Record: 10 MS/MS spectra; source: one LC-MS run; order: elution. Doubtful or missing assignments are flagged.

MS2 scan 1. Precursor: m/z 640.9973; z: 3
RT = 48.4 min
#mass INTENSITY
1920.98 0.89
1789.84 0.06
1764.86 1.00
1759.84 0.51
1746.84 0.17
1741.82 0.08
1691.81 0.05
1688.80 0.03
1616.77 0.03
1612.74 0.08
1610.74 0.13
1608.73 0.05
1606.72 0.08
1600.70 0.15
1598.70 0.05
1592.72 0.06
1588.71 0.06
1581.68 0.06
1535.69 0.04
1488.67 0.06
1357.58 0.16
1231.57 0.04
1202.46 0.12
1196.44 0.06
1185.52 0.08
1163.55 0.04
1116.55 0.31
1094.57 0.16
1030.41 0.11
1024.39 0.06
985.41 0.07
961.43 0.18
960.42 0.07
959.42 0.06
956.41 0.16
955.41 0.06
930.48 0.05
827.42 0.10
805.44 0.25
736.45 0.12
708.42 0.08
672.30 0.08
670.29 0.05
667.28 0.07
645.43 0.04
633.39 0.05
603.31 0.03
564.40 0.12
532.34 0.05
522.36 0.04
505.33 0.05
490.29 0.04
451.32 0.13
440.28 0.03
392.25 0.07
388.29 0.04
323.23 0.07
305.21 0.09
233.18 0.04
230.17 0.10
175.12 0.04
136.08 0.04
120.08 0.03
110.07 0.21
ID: (+304.21)-SIQGDGEGDGDLK(+304.21) with a sodium ion in place of a proton (+21.982 Da); the site is not settled 90%
Ion assignments: 305.21: cleaved tag; 392.25: b1; 451.32: y1; 505.33: b2; 564.40: y2; 633.39: b3; 736.45: y4; 805.44: b5; 930.48: y6; 1116.55: y8; 1185.52: b9; 1231.57: y9; 1357.58: b11; 1920.98: p

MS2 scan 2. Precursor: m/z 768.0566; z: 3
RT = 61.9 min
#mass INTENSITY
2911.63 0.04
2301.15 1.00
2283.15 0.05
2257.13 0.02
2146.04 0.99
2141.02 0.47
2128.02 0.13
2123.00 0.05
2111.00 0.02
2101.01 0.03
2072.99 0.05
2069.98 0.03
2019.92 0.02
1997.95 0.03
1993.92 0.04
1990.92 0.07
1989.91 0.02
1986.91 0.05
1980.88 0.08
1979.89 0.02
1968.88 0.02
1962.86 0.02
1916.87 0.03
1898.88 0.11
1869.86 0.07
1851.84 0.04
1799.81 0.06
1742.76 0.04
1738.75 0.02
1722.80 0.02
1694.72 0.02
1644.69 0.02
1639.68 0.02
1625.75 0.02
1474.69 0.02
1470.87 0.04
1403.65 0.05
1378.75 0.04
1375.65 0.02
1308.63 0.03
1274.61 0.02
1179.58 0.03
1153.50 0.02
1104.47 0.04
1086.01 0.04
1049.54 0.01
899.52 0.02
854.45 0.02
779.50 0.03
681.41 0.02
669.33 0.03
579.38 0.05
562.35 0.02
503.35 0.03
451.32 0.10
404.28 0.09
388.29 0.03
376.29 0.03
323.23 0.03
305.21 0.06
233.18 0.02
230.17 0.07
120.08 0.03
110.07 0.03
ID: (+304.21)-VVSSTSEEEEAFTEK(+304.21) plus a sodium ion in place of a proton (+21.982 Da), site not determined 90%
Ion assignments: 120.08: F immonium; 305.21: cleaved tag; 376.29: a1; 404.28: b1; 451.32: y1; 503.35: b2; 562.35: y2-H2O; 681.41: y3; 899.52: y5; 1179.58: y7; 1274.61: b9; 1308.63: y8; 1375.65: a10; 1403.65: b10; 1474.69: b11; 1625.75: y11; 1722.80: b13; 1799.81: y13; 1851.84: b14; 1898.88: y14

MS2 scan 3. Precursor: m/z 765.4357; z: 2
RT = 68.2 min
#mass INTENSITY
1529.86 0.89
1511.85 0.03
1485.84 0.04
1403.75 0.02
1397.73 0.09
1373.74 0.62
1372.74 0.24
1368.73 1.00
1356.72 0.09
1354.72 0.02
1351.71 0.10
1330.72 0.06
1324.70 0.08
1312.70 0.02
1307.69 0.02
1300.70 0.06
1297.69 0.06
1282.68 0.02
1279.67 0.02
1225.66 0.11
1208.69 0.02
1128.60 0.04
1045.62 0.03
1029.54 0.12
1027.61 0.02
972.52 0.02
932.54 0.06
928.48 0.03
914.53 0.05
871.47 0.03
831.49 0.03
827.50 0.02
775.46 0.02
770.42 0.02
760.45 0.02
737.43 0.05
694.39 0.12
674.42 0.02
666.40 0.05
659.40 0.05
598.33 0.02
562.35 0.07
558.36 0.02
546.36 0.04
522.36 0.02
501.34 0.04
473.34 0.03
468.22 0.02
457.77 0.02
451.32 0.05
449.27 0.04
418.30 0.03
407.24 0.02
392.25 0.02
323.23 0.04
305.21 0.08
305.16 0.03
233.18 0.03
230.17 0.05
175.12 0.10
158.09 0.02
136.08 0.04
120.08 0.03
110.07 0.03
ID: (+304.21)-PVGTTATLYFR 99%
Mass error: -0.4 ppm
Matched intensity: 34%
Peptide ends: one end was not made by the enzyme
Ion assignments: 120.08: F immonium; 136.08: Y immonium; 158.09: y1-NH3; 175.12: y1; 305.16: y2-NH3; 305.21: cleaved tag; 468.22: y3-NH3; 473.34: a2; 501.34: b2; 558.36: b3; 598.33: y4; 659.40: b4; 760.45: b5; 770.42: y6; 831.49: b6; 871.47: y7; 914.53: b7-H2O; 932.54: b7; 972.52: y8; 1027.61: b8-H2O; 1029.54: y9; 1045.62: b8; 1128.60: y10; 1208.69: b9; 1529.86: p

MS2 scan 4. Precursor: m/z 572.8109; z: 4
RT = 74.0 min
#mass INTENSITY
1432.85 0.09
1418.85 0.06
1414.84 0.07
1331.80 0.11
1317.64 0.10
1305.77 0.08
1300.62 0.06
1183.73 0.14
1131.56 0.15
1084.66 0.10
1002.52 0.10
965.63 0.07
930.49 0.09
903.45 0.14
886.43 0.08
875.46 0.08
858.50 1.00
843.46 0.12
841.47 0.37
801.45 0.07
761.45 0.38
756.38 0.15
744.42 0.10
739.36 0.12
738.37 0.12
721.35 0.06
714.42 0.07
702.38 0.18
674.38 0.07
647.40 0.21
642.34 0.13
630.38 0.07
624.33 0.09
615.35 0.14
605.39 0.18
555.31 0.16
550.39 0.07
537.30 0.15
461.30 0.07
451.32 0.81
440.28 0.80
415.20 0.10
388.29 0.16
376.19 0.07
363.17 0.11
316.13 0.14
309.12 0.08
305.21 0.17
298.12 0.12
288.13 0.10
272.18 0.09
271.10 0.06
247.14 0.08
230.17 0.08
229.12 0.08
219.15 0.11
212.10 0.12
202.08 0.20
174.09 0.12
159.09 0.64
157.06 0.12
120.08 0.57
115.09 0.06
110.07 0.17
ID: (+304.21)-NSSYFVEWIPNN(-17.03)VK(+304.21) 75%
Ion assignments: 120.08: F immonium; 159.09: W immonium; 212.10: internal PN; 219.15: internal FV-CO; 229.12: internal VE; 247.14: internal FV; 288.13: internal EW-CO; 298.12: internal EW-H2O; 305.21: cleaved tag; 309.12: internal PNN(-17.03); 316.13: internal EW; 376.19: internal FVE; 415.20: internal VEW; 451.32: y1; 550.39: y2; 630.38: y3-NH3; 647.40: y3; 738.37: b4-H2O; 739.36: b4-NH3; 744.42: y4-NH3; 756.38: b4; 761.45: y4; 841.47: y5-NH3; 858.50: y5; 875.46: a5; 886.43: b5-NH3; 903.45: b5; 1002.52: b6; 1131.56: b7; 1300.62: b8-NH3; 1317.64: b8

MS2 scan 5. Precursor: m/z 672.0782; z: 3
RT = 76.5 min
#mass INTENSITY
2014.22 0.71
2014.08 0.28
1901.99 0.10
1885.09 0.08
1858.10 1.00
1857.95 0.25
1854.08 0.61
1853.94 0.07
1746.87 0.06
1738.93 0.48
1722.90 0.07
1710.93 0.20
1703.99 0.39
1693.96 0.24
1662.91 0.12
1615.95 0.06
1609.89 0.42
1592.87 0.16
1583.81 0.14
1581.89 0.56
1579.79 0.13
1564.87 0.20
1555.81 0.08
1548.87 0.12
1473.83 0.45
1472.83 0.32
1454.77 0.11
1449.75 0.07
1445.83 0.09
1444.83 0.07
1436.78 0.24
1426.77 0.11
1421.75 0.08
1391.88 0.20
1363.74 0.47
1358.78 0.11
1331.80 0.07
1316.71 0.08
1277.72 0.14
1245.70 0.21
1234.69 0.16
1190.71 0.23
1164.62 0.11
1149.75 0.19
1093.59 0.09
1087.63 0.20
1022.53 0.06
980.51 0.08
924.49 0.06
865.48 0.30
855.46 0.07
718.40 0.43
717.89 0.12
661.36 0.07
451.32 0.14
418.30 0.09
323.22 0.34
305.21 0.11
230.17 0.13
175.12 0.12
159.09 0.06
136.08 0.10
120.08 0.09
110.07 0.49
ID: (+304.21)-K(+304.21)LALDIEIATYR 70%; or (+304.21)-K(+304.21)LALDLEIATYR 15%
Leucine and isoleucine cannot be told apart here.
Ion assignments for the first candidate: 136.08: Y immonium; 175.12: y1; 305.21: cleaved tag; 865.48: y7; 980.51: y8; 1093.59: y9; 1149.75: b5; 1164.62: y10; 1277.72: y11; 1391.88: b7; 2014.22: p

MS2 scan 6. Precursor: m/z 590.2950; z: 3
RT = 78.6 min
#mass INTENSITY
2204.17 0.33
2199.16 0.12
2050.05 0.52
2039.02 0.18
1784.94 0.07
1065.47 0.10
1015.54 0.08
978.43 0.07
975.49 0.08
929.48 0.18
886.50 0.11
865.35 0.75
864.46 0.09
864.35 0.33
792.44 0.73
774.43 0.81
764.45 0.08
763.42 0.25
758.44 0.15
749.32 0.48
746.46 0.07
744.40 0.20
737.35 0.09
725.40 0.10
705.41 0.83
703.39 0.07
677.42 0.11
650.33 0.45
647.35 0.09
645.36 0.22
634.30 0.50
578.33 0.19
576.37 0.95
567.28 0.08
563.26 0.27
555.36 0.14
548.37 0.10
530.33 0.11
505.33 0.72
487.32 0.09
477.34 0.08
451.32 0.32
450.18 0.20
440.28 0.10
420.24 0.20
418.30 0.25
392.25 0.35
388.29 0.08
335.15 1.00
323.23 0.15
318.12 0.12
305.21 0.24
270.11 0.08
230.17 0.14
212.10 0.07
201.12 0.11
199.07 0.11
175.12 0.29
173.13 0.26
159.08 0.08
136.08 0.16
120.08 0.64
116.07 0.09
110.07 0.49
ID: (+304.21)-SLAESIDDALN(+0.98)C(+57.02)R 99%
Mass error: -0.1 ppm
Matched intensity: 52%
Ion assignments: 173.13: internal SI-CO; 175.12: y1; 201.12: internal SI; 305.21: cleaved tag; 318.12: y2-NH3; 335.15: y2; 392.25: b1; 450.18: y3; 477.34: a2; 487.32: b2-H2O; 505.33: b2; 548.37: a3; 563.26: y4; 576.37: b3; 634.30: y5; 677.42: a4; 705.41: b4; 749.32: y6; 764.45: a5; 774.43: b5-H2O; 792.44: b5; 864.35: y7

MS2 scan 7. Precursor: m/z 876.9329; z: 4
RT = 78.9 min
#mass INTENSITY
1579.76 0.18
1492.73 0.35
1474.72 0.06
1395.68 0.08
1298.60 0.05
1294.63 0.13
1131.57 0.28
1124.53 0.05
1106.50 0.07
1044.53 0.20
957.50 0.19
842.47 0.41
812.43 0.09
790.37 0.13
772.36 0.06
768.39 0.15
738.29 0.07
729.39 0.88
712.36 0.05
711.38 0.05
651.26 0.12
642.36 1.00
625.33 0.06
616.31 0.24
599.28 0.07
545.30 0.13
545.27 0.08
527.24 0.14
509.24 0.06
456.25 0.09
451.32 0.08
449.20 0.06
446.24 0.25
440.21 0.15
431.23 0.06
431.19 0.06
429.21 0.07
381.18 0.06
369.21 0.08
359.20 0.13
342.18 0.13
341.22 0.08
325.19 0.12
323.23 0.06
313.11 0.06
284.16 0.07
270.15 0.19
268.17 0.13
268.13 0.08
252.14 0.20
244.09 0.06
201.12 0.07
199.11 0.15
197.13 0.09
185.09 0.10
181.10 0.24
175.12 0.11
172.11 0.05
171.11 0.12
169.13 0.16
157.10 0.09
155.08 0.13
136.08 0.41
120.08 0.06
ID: SSPGLYNAPVQDSLQPTAVSPTYSSDISPVSPSR 90%
Mass error: -0.9 ppm
Matched intensity: 88%
Ion assignments: 136.08: Y immonium; 155.08: internal PG; 157.10: internal SP-CO; 169.13: internal PV-CO; 171.11: internal GL; 175.12: y1; 181.10: internal PT-H2O; 185.09: internal SP; 197.13: internal PV; 199.11: internal PT; 201.12: internal SL; 244.09: internal QD; 252.14: internal PTA-H2O; 268.17: internal PGL; 270.15: internal PTA; 284.16: internal VSP; 325.19: internal PVQ; 342.18: y3-NH3; 359.20: y3; 369.21: internal PTAV; 429.21: y4-NH3; 431.23: internal PGLY; 440.21: internal PVQD; 446.24: y4; 449.20: internal SPTY; 456.25: internal PTAVS; 527.24: internal PVQDS; 545.27: internal PGLYN; 545.30: y5; 616.31: internal PGLYNA; 625.33: y6-NH3; 642.36: y6; 651.26: internal PTYSSD; 711.38: y7-H2O; 712.36: y7-NH3; 729.39: y7; 772.36: b8-H2O; 790.37: b8; 842.47: y8; 957.50: y9; 1044.53: y10; 1131.57: y11; 1294.63: y12; 1298.60: b13-H2O; 1395.68: y13; 1474.72: y14-H2O; 1492.73: y14; 1579.76: y15

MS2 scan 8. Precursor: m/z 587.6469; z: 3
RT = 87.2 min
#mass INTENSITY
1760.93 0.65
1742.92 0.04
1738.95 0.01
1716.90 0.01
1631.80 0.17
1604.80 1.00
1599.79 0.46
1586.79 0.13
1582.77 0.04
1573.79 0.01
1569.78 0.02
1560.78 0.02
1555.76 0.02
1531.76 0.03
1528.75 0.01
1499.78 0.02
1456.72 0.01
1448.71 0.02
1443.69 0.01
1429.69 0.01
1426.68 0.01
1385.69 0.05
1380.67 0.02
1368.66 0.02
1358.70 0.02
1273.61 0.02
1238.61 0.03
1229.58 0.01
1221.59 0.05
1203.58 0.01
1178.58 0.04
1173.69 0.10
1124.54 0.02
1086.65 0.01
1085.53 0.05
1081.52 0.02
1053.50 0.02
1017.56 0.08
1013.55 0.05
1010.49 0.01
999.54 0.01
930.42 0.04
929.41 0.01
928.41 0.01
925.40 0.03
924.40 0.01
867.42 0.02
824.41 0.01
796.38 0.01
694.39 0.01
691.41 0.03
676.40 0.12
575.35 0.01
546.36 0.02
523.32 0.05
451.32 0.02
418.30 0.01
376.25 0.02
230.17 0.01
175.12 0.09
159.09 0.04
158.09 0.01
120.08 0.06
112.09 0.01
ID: (+304.21)-AFPAWADTSILSR + a sodium ion in place of a proton (+21.982 Da) (site open) 90%
Ion assignments: 112.09: R-NH3 immonium; 120.08: F immonium; 158.09: y1-NH3; 159.09: W immonium; 175.12: y1; 376.25: b1; 523.32: b2; 575.35: y5; 676.40: y6; 691.41: b4; 796.38: y7-NH3; 867.42: y8-NH3; 1053.50: y9-NH3; 1085.53: b7; 1124.54: y10-NH3; 1221.59: y11-NH3; 1238.61: y11; 1273.61: b9; 1368.66: y12-NH3; 1385.69: y12; 1499.78: b11; 1760.93: p

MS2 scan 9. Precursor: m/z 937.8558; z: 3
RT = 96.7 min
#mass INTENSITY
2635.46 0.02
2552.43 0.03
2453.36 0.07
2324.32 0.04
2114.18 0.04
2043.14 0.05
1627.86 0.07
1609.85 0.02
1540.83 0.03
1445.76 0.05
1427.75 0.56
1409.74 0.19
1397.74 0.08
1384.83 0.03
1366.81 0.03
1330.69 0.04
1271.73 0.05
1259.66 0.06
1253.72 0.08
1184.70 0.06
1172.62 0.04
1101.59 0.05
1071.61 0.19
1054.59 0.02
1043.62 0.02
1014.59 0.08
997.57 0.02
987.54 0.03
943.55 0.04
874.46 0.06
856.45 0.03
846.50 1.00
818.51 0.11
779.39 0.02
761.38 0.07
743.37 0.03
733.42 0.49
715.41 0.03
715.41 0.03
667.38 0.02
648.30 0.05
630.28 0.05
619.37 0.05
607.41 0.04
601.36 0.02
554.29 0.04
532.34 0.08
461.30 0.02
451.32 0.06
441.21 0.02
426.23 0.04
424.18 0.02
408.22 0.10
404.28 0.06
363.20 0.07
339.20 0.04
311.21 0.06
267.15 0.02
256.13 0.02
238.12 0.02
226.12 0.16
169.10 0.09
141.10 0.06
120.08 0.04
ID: not identified

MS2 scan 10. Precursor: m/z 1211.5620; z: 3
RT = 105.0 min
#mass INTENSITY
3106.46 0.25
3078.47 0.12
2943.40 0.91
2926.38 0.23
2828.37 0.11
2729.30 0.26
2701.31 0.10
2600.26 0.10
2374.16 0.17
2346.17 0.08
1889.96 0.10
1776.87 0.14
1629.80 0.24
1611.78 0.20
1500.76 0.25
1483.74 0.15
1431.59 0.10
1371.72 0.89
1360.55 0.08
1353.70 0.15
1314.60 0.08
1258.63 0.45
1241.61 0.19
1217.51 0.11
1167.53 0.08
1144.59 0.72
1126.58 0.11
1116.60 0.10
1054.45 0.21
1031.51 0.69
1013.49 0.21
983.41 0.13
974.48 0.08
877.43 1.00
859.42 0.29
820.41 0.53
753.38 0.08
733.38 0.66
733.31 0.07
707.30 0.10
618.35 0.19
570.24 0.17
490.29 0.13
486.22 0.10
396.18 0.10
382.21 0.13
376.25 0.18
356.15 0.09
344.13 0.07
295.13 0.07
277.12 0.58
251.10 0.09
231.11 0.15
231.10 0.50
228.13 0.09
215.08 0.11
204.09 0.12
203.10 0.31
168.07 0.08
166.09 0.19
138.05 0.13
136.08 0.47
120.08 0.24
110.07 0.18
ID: (+304.21)-ANQDSGPGLNLEEFIAFEHPEEVDYMTEF 99%
Mass error: +0.4 ppm
Matched intensity: 89%
Peptide ends: one end was not made by the enzyme
Ion assignments: 110.07: H immonium; 120.08: F immonium; 136.08: Y immonium; 166.09: y1; 203.10: internal TE-CO; 228.13: internal LN; 231.10: internal TE; 277.12: y2-H2O; 295.13: y2; 356.15: internal PEE; 376.25: b1; 382.21: internal PGLN; 396.18: y3; 486.22: internal NLEE; 490.29: b2; 570.24: internal PEEVD; 618.35: b3; 733.31: internal PEEVDY; 733.38: b4; 820.41: b5; 859.42: b6-H2O; 877.43: b6; 974.48: b7; 1013.49: b8-H2O; 1031.51: b8; 1116.60: a9; 1126.58: b9-H2O; 1144.59: b9; 1241.61: b10-NH3; 1258.63: b10; 1353.70: b11-H2O; 1371.72: b11; 1483.74: b12-NH3; 1500.76: b12; 1611.78: b13-H2O; 1629.80: b13; 1776.87: b14; 1889.96: b15; 2346.17: a19; 2374.16: b19; 2600.26: b21; 2701.31: a22; 2729.30: b22; 2828.37: b23; 2926.38: b24-NH3; 2943.40: b24; 3078.47: a25; 3106.46: b25

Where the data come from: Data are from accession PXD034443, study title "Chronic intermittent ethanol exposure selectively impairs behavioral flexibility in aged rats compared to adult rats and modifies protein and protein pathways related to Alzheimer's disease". Sample: Rattus norvegicus. Conditions of this sample: material: hippocampus; time: young adult (8 weeks old at start); tmt mix: ethanol gavage and water gavage rats; fraction: 13. Enzyme: trypsin. Instrument for these spectra: Q Exactive HF.